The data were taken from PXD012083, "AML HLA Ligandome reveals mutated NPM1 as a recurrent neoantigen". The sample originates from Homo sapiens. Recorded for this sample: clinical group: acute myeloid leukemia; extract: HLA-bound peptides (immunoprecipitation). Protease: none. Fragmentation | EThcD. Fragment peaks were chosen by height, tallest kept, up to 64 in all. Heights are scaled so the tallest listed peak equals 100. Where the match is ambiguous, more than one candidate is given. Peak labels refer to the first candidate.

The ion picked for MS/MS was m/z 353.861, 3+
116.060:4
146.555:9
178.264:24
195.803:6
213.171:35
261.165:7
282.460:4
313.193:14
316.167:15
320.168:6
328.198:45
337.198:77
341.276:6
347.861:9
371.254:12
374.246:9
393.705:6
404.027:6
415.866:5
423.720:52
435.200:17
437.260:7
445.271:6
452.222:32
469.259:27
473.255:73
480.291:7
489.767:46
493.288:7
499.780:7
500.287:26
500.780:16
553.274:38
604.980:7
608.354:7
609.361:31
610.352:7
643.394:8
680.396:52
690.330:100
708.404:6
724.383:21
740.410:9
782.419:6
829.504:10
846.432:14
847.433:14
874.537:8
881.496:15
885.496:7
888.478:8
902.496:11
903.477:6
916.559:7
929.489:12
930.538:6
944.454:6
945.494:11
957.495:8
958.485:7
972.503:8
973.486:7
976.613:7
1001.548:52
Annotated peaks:
313.193  y5++
320.168  b2
337.198  c2
347.861  parent-H2O+++
371.254  z3
423.720  c6++
435.200  b3
452.222  c3
473.255  c7++
553.274  c4
608.354  y5-NH3
609.361  z5
690.330  c5
724.383  z6
740.410  y6
846.432  c6
847.433  c6 isotope
881.496  z7+H
945.494  c7
Potential peptides: {"YRDTHRVL": "secure, 99%"}
Chemical formula: C46H74N16O13
Calculated monoisotopic mass: 1058.5621 Da
Matched intensity: 48%
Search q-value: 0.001
Measured neutral mass: 1058.561 Da